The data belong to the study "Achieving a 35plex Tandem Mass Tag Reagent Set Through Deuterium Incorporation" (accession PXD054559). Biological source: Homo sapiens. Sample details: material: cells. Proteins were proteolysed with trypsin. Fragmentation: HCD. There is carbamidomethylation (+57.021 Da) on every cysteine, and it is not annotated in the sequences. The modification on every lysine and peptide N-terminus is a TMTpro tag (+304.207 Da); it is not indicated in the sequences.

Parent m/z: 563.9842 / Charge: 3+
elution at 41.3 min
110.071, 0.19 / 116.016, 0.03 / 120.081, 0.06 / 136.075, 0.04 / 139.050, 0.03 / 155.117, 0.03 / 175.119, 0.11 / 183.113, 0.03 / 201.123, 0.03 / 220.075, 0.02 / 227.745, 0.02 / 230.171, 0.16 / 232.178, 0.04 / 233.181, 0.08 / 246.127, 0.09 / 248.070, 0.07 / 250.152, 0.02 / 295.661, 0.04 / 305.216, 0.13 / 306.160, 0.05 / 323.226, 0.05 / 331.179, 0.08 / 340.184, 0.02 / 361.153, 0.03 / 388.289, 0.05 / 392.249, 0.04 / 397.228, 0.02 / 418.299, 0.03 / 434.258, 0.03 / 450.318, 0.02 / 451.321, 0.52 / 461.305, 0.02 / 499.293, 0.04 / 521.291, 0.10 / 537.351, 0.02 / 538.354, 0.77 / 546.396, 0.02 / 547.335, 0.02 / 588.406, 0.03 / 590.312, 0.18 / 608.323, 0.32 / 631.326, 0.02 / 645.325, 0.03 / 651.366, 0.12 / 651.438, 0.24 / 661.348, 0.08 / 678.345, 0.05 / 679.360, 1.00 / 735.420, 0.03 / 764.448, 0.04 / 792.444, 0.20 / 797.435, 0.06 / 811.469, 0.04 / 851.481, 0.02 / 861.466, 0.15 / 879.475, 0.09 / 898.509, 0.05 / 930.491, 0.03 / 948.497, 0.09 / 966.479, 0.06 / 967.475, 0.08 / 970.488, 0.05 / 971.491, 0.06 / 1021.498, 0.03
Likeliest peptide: SESALSCLSK
Assignment confidence: 0.99
Mods: only the fixed ones
Error: +2.6 ppm
Intensity explained: 68%
Cleavages seen: 9 of 9
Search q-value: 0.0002
Precursor neutral mass: 1688.931 Da
Residues whose order the peaks leave open: none
Assignments:
| m/z | ion |
|---|---|
| 451.321 | y1 +K |
| 538.354 | y2 +S |
| 651.438 | y3 +L |
| 811.469 | y4 +C |
| 898.509 | y5 +S |
| 392.249 | b1 +S |
| 521.291 | b2 +E |
| 608.323 | b3 +S |
| 679.360 | b4 +A |
| 792.444 | b5 +L |
| 879.475 | b6 +S |
| 590.312 | b3-H2O |
| 661.348 | b4-H2O |
| 861.466 | b6-H2O |
| 1021.498 | b7-H2O |
| 651.366 | a4 |
| 764.448 | a5 |
| 851.481 | a6 |
| 183.113 | int LS-H2O |
| 201.123 | int LS |
| 220.075 | int SC-CO |
| 248.070 | int SC |
| 361.153 | int LSC |
| 305.216 | intact tag |